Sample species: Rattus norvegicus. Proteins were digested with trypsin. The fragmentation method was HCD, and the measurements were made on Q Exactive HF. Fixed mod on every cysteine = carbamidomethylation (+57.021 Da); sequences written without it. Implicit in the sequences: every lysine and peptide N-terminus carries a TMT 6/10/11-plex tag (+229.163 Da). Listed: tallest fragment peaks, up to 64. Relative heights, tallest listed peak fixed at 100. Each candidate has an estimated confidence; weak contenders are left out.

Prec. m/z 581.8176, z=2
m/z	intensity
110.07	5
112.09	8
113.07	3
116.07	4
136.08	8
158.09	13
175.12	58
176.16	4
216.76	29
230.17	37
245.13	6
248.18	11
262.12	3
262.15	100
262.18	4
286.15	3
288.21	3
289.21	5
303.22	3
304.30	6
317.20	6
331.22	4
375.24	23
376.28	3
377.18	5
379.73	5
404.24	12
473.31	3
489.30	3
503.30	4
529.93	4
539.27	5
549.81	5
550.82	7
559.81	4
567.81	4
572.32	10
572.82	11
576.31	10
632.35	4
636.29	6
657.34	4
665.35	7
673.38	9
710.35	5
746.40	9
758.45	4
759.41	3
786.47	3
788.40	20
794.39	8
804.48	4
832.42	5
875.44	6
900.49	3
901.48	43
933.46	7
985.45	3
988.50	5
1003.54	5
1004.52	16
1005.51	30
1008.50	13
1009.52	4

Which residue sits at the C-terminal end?
Residue: arginine (R).

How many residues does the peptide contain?
Peptide length = 9 residues.

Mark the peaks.
y1 175.12, y2 288.21, y3 375.24, y8 832.42, b1 331.22, b3 489.30, b4 576.31, b5 673.38, b6 788.40, b7 875.44, b8 988.50, y1-NH3 158.09, a1 303.22, parent-H2O^2 572.82, Imm-R-NH3 112.09, cleaved tag 230.17

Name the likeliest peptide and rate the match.
TASSPDSLR (confidence 99%)

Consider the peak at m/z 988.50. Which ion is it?
Ion b8 is the peak at m/z 988.50: the first 8 residues (TASSPDSL), charge 1+.

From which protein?
Plexin-A1 (Plxna1, A0A8I6AGW9), residues 1728 to 1736.